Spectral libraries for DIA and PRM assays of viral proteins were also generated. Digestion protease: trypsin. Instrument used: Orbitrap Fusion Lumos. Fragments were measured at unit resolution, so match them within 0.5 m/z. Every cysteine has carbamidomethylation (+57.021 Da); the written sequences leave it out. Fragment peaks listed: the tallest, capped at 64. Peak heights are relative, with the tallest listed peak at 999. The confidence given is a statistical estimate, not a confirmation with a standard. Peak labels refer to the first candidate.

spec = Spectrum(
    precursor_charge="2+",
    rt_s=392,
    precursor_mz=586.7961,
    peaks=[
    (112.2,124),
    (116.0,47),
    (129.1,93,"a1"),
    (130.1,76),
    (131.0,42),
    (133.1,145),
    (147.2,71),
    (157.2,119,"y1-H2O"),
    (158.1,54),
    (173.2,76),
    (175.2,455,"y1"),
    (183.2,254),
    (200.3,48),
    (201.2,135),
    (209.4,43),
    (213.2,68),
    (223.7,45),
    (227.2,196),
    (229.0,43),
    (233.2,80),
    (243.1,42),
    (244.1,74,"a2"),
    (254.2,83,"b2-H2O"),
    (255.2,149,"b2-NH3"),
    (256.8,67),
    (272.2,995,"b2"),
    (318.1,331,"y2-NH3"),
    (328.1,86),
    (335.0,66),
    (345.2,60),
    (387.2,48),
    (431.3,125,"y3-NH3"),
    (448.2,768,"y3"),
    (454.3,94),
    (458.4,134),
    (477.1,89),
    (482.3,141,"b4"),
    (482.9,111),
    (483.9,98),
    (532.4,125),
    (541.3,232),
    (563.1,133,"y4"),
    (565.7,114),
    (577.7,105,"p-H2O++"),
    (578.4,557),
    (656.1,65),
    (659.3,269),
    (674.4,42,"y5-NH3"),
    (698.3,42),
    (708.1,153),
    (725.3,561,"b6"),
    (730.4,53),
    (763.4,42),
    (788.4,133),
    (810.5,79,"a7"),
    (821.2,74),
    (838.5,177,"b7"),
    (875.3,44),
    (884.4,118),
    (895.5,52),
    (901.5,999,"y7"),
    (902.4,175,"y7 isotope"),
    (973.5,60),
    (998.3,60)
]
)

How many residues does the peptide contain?
Number of residues: 9.

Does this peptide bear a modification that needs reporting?
Negative.

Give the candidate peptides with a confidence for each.
1. RDPLQDICR [99%]

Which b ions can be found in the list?
b2, b4, b6 and b7.

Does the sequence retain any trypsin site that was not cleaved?
1 missed: after R1.

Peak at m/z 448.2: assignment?
At m/z 448.2: y3, corresponding to the last 3 residues (ICR), charge 1+.